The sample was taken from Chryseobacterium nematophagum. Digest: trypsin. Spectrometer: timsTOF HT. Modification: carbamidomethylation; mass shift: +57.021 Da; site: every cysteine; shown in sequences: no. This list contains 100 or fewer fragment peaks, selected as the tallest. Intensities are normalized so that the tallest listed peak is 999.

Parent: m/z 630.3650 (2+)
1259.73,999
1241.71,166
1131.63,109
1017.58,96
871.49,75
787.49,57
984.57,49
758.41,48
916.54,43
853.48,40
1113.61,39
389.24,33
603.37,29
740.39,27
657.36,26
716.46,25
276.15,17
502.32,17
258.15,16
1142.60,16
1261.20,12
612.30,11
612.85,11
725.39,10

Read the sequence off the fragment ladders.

For precursor m/z 630.3650 and charge 2+: neutral mass 1258.715 Da.

From a start of water plus a proton (19.018), the y ions read from the C-terminal end:
y2 276.15: +257.13 = a gap, perhaps A + W, or E + K, or R + T
y3 389.24: +113.09 = L/I
y4 502.32: +113.08 = L/I
y5 603.37: +101.05 = T
y6 716.46: +113.09 = L/I
y7 787.49: +71.03 = A
y8 916.54: +129.05 = E
y9 1017.58: +101.04 = T
y10 1131.63: +114.05 = N
From the final y ion to the full peptide (MH+): 128.09 = K

From a start of one proton (1.007), the b ions read from the N-terminal end:
b(n) 657.36: +656.35 = an unread stretch
b(n) 758.41: +101.05 = T
b(n) 871.49: +113.08 = L/I
b(n) 984.57: +113.08 = L/I
b(n) 1113.61: +129.04 = E
MH+ minus water minus the last b ion: 128.10 = K

We match the spectrum to KNTEALTIIEK, calculated mass 1258.713 Da. Caveat: nothing in these steps tells L from I.

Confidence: confident, 99%
Interpreted peaks:
m/z 1259.73: prec+
m/z 1131.63: y10+
m/z 1017.58: y9+
m/z 871.49: b8+
m/z 787.49: y7+
m/z 984.57: b9+
m/z 758.41: b7+
m/z 916.54: y8+
m/z 853.48: b8-H2O+
m/z 1113.61: b10+
m/z 389.24: y3+
m/z 603.37: y5+
m/z 740.39: b7-H2O+
m/z 657.36: b6+
m/z 716.46: y6+
m/z 276.15: y2+
m/z 502.32: y4+
m/z 258.15: y2-H2O+